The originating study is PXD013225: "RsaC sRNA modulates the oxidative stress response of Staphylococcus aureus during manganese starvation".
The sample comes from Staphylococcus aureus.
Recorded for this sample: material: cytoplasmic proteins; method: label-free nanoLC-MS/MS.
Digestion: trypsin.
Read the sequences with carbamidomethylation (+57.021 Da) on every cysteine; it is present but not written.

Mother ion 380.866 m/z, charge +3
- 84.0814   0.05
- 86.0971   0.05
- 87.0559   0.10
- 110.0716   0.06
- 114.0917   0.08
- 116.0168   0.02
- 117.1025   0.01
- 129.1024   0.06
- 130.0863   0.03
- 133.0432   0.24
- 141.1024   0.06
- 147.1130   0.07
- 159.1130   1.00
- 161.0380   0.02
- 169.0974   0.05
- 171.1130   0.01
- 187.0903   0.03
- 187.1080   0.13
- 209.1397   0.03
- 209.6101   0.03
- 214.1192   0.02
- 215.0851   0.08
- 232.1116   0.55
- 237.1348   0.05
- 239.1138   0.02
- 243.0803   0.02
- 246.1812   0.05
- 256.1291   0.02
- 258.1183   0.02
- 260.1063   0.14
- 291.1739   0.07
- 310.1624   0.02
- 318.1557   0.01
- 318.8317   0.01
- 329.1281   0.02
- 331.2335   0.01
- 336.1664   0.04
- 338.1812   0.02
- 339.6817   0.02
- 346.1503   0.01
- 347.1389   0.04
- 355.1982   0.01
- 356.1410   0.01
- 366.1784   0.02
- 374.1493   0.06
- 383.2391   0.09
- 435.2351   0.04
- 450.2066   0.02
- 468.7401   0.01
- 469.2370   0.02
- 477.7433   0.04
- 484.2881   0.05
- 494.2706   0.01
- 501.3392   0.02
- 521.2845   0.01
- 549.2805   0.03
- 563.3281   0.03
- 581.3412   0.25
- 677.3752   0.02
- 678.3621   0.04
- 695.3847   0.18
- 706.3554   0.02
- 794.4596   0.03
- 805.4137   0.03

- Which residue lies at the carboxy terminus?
  Lysine, symbol K.

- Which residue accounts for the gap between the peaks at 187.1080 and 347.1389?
  Gap 160.0309: cysteine (C) with carbamidomethylation, residue mass 160.0306.

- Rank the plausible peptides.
  SVCVNPTHVK 99%

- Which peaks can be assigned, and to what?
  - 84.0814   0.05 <immonium K-NH3>
- 86.0971   0.05 <unknown>
- 87.0559   0.10 <immonium N>
- 110.0716   0.06 <immonium H>
- 114.0917   0.08 <unknown>
- 116.0168   0.02 <unknown>
- 117.1025   0.01 <unknown>
- 129.1024   0.06 <y1-H2O>
- 130.0863   0.03 <y1-NH3>
- 133.0432   0.24 <immonium C(cam)>
- 141.1024   0.06 <unknown>
- 147.1130   0.07 <y1>
- 159.1130   1.00 <a2>
- 161.0380   0.02 <unknown>
- 169.0974   0.05 <b2-H2O>
- 171.1130   0.01 <unknown>
- 187.0903   0.03 <unknown>
- 187.1080   0.13 <b2>
- 209.1397   0.03 <internal-HV-CO>
- 209.6101   0.03 <unknown>
- 214.1192   0.02 <internal-VN>
- 215.0851   0.08 <unknown>
- 232.1116   0.55 <internal-VC-CO>
- 237.1348   0.05 <internal-HV>
- 239.1138   0.02 <internal-TH>
- 243.0803   0.02 <unknown>
- 246.1812   0.05 <y2>
- 256.1291   0.02 <unknown>
- 258.1183   0.02 <unknown>
- 260.1063   0.14 <internal-VC>
- 291.1739   0.07 <y5(2+)>
- 310.1624   0.02 <unknown>
- 318.1557   0.01 <internal-PTH-H2O>
- 318.8317   0.01 <y8(3+)>
- 329.1281   0.02 <b3-H2O>
- 331.2335   0.01 <unknown>
- 336.1664   0.04 <internal-PTH>
- 338.1812   0.02 <internal-THV>
- 339.6817   0.02 <y6-NH3(2+)>
- 346.1503   0.01 <unknown>
- 347.1389   0.04 <b3>
- 355.1982   0.01 <unknown>
- 356.1410   0.01 <unknown>
- 366.1784   0.02 <unknown>
- 374.1493   0.06 <internal-CVN>
- 383.2391   0.09 <y3>
- 435.2351   0.04 <internal-PTHV>
- 450.2066   0.02 <internal-NPTH>
- 468.7401   0.01 <y8-H2O(2+)>
- 469.2370   0.02 <y8-NH3(2+)>
- 477.7433   0.04 <y8(2+)>
- 484.2881   0.05 <y4>
- 494.2706   0.01 <unknown>
- 501.3392   0.02 <unknown>
- 521.2845   0.01 <unknown>
- 549.2805   0.03 <unknown>
- 563.3281   0.03 <y5-H2O>
- 581.3412   0.25 <y5>
- 677.3752   0.02 <y6-H2O>
- 678.3621   0.04 <y6-NH3>
- 695.3847   0.18 <y6>
- 706.3554   0.02 <unknown>
- 794.4596   0.03 <y7>
- 805.4137   0.03 <unknown>